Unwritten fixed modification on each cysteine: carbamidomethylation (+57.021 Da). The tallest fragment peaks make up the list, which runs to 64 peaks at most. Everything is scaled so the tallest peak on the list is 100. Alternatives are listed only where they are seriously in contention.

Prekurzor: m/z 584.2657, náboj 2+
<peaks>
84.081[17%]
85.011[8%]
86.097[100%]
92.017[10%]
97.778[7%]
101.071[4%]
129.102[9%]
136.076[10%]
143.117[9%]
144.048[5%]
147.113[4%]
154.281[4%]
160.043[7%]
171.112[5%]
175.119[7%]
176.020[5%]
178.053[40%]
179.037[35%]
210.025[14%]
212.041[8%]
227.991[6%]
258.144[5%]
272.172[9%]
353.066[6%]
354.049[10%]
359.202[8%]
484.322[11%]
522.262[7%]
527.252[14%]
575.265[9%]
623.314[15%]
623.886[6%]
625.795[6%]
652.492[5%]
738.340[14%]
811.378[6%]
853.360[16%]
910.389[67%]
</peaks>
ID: SGLGDDTYSPR, probability 0.99
Chemical formula: C48H74N14O20 | Calculated monoisotopic mass: 1166.5204 Da | Error: -3.0 ppm | Matched intensity: 53% | Observed mass: 1166.517 Da | Order not shown by the fragments: S1-L3
Interpreted peaks:
<peaks>
84.081[17%] [unassigned]
85.011[8%] [unassigned]
86.097[100%] [L/I immonium]
92.017[10%] [unassigned]
97.778[7%] [unassigned]
101.071[4%] [unassigned]
129.102[9%] [unassigned]
136.076[10%] [Y immonium]
143.117[9%] [internal-GL-CO]
144.048[5%] [unassigned]
147.113[4%] [unassigned]
154.281[4%] [unassigned]
160.043[7%] [unassigned]
171.112[5%] [internal-GL]
175.119[7%] [y1+]
176.020[5%] [unassigned]
178.053[40%] [unassigned]
179.037[35%] [unassigned]
210.025[14%] [unassigned]
212.041[8%] [unassigned]
227.991[6%] [unassigned]
258.144[5%] [b3+]
272.172[9%] [y2+]
353.066[6%] [unassigned]
354.049[10%] [unassigned]
359.202[8%] [y3+]
484.322[11%] [unassigned]
522.262[7%] [y4+]
527.252[14%] [unassigned]
575.265[9%] [p-H2O++]
623.314[15%] [y5+]
623.886[6%] [unassigned]
625.795[6%] [unassigned]
652.492[5%] [unassigned]
738.340[14%] [y6+]
811.378[6%] [unassigned]
853.360[16%] [y7+]
910.389[67%] [y8+]
</peaks>

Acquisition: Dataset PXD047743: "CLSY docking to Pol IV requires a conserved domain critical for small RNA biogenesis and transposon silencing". The sample was obtained from Arabidopsis thaliana. Conditions of this sample: material: flowers, immunoprecipitated. The proteins were cleaved with trypsin. Instrument | Q Exactive.